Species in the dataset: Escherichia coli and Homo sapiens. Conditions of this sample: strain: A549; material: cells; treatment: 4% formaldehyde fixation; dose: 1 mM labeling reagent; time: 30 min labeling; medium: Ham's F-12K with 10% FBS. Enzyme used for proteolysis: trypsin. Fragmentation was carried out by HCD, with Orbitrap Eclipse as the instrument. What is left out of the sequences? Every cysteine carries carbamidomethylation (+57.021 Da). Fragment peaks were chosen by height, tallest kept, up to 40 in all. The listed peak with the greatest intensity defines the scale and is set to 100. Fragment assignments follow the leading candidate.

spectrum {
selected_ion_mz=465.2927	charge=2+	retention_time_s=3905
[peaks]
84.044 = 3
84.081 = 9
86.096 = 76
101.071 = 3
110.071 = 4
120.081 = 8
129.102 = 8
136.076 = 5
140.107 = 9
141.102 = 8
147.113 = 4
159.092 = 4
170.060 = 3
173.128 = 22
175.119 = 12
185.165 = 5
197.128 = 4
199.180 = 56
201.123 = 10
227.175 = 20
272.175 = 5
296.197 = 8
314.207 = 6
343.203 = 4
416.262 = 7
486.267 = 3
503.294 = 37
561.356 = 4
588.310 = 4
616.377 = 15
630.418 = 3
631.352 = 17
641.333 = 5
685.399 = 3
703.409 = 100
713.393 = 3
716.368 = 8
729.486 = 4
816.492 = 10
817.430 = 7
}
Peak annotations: {"y6": 703.409, "immonium L/I": 86.096, "a2": 199.180, "y4": 503.294, "internal-LS-CO": 173.128, "b2": 227.175, "y5": 616.377, "y1": 175.119, "y7": 816.492, "internal-LS": 201.123, "b3-H2O": 296.197, "y3": 416.262, "b3": 314.207, "y6-H2O(2+)": 343.203, "y6-H2O": 685.399, "y4-NH3": 486.267}
Peptide candidates:
1. LLSISGK[+56.0262]R, 90%
Bond coverage: 6 of 7; From protein: Nucleophosmin (NPM1, P06748); Location: 135-142; Organism: Homo sapiens